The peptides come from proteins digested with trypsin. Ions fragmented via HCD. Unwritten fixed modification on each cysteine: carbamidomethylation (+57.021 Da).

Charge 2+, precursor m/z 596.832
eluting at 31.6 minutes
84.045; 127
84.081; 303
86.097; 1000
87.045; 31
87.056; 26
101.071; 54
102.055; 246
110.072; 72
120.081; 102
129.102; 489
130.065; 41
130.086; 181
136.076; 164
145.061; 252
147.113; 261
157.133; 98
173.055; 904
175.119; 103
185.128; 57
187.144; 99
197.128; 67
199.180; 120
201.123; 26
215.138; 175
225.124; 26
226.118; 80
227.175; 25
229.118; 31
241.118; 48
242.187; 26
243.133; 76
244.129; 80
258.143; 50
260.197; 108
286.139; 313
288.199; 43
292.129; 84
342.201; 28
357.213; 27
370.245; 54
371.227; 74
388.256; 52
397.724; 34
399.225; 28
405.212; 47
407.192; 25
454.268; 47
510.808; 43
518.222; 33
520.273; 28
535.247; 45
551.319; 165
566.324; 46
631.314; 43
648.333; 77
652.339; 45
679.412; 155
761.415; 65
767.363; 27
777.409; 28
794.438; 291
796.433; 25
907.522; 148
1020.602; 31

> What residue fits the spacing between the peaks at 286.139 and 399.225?
Here the gap is 113.086, a match for leucine or isoleucine (L/I) with its residue mass of 113.084.

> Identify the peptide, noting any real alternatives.
* [Carbamyl]-ELIDKYQLK | very strong, 99%

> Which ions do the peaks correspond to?
- imm(E-H2O), 84.045
- imm(K-NH3), 84.081
- imm(L/I), 86.097
- imm(Q), 101.071
- imm(E), 102.055
- y1-H2O, 129.102
- y1-NH3, 130.086
- imm(Y), 136.076
- a1, 145.061
- y1, 147.113
- b1, 173.055
- int(LI-CO), 199.180
- int(ID-CO), 201.123
- int(LI), 227.175
- int(ID), 229.118
- y2-H2O, 242.187
- int(DK), 244.129
- a2, 258.143
- y2, 260.197
- b2, 286.139
- int(YQ), 292.129
- int(LID), 342.201
- int(IDK), 357.213
- y3-H2O, 370.245
- a3, 371.227
- y3, 388.256
- y6++, 397.724
- b3, 399.225
- int(YQL), 405.212
- int(DKY), 407.192
- y7++, 454.268
- y8++, 510.808
- int(IDKY), 520.273
- int(DKYQ), 535.247
- y4, 551.319
- y5, 679.412
- y6-NH3, 777.409
- y6, 794.438
- y7, 907.522
- y8, 1020.602

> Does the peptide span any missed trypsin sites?
Yes; the enzyme missed 1, after K5.

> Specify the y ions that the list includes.
y1, y2, y3, y4, y5, y6, y7 and y8.

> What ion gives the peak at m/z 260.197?
The peak at m/z 260.197 comes from y2, that is, the last 2 residues (LK), charge 1+.

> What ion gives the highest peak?
What appears at m/z 86.097 is imm(L/I), namely the immonium ion of leucine or isoleucine.